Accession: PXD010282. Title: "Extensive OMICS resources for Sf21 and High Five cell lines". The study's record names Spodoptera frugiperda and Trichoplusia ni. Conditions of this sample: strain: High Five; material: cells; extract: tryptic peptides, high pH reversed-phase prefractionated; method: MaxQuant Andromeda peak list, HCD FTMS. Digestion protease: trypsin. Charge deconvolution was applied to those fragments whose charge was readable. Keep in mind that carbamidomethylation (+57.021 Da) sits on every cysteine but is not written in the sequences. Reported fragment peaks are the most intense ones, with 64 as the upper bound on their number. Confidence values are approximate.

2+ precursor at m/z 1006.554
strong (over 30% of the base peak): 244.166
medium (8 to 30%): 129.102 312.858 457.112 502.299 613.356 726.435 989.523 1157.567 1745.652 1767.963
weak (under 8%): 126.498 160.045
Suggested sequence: KLLEELKLEEGEQIDPK at M+1
Reliability: 90%
Modifications: none
Calculated mass: 2010.0885 Da
Backbone bonds with an ion: 4 of 16
Precursor neutral mass: 2011.093 Da (M+1 peak)
Stretches of unproven order: K1-E5, L8-D15, P16-K17
Fragment annotation: 129.102 y1-18 | 244.166 y2 | 613.356 b5 | 726.435 b6 | 1157.567 y10 | 1767.963 b15